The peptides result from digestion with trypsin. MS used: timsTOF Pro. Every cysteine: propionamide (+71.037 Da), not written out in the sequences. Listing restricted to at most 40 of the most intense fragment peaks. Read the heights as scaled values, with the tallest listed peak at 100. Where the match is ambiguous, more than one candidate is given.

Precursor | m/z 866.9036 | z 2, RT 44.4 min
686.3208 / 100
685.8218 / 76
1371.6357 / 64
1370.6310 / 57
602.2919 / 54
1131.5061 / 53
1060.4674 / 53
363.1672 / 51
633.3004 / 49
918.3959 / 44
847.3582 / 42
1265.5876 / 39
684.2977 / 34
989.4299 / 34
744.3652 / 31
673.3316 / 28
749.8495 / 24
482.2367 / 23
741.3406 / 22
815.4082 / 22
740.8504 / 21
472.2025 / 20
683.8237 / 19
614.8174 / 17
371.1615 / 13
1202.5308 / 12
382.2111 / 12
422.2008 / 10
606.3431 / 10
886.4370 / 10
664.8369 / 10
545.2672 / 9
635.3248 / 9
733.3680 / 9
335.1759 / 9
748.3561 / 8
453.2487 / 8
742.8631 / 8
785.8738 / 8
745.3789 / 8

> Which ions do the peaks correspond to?
y14²⁺ isotope = 686.3208, y14²⁺ = 685.8218, y14 isotope = 1371.6357, y14 = 1370.6310, b6 = 602.2919, y11 = 1131.5061, y10 = 1060.4674, b3 = 363.1672, y8 = 918.3959, y7 = 847.3582, y6 = 684.2977, y9 = 989.4299, b8 = 744.3652, b7 = 673.3316, y15²⁺ = 749.8495, y4 = 482.2367, y15-NH3²⁺ = 741.3406, b9 = 815.4082, y15-H2O²⁺ = 740.8504, y12 = 1202.5308, int PAAAA = 382.2111, b10 = 886.4370, a3 = 335.1759, int PAAAAA = 453.2487

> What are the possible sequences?
- YAQPAAAAAAYSDSYGR, almost certain, 99%